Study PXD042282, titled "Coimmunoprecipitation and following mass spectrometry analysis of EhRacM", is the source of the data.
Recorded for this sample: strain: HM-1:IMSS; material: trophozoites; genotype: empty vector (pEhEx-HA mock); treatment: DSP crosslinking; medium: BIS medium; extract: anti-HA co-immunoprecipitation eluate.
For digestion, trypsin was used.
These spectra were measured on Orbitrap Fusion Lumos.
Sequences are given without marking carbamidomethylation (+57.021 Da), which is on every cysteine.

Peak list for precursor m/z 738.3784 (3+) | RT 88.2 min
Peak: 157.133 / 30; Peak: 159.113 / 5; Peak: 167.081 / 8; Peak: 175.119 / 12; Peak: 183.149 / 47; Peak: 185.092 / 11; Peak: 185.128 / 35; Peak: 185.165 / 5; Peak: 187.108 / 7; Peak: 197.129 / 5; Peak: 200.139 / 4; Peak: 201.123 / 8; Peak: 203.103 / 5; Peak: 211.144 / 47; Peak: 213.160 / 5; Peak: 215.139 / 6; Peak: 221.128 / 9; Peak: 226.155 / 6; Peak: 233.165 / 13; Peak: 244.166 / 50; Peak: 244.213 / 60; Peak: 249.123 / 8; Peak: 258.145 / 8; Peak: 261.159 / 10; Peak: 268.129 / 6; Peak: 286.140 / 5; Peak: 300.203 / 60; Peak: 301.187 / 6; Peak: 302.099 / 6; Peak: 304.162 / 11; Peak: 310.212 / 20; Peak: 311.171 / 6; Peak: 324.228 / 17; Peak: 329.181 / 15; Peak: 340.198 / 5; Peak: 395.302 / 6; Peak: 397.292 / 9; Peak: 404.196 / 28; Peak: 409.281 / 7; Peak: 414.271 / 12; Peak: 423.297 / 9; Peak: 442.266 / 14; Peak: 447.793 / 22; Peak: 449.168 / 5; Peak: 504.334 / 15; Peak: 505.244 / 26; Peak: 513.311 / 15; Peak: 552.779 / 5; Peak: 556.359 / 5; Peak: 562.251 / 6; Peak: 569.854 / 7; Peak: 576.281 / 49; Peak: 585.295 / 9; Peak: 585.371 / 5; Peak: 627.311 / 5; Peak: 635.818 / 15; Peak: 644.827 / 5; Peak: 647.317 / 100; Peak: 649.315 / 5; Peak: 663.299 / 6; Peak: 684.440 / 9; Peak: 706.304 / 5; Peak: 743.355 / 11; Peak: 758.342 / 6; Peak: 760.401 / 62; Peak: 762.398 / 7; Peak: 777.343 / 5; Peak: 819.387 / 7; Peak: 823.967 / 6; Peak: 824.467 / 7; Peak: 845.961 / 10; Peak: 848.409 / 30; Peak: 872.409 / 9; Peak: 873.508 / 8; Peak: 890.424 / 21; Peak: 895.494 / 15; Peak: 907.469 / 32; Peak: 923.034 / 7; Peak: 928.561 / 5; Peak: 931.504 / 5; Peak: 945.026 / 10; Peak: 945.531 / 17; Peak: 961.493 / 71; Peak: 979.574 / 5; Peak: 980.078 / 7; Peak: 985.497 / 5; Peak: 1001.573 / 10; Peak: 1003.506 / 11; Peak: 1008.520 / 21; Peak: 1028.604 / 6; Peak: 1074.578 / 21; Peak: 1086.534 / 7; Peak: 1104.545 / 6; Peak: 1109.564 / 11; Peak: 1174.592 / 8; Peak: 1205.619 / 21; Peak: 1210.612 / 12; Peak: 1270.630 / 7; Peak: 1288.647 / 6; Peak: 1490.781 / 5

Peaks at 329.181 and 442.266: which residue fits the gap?
The difference is 113.085, which corresponds to leucine or isoleucine (L/I), residue mass 113.084.

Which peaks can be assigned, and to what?
157.133: a(2), 185.092: internal TT-H2O, 185.128: b(2), 197.129: internal LT-H2O, 203.103: internal TT, 215.139: internal LT, 221.128: internal TF-CO, 226.155: y(2)-H2O, 233.165: internal FL-CO, 244.166: y(2), 249.123: internal TF, 258.145: internal SGI, 261.159: internal FL, 301.187: a(4), 302.099: internal ADD, 311.171: b(4)-H2O, 329.181: b(4), 404.196: y(3), 414.271: a(5), 442.266: b(5), 449.168: internal ADDF, 505.244: y(4), 576.281: y(5), 647.317: y(6), 743.355: b(8), 760.401: y(7), 872.409: b(9)-H2O, 890.424: b(9), 907.469: y(8), 985.497: b(10)-H2O, 1003.506: b(10), 1008.520: y(9), 1109.564: y(10), 1210.612: y(11), 1288.647: b(13)-H2O

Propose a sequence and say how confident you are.
1) LASGIADDFLTTTFLAATCPK	firm, 99%

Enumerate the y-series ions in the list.
y2, y3, y4, y5, y6, y7, y8, y9, y10 and y11.

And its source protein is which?
Phosphopantothenoylcysteine decarboxylase/phosphopantothenate--cysteine ligase, putative (EHI_164490, C4M1T0), residues 97 to 117 (not unique: other genes encoding it, 1).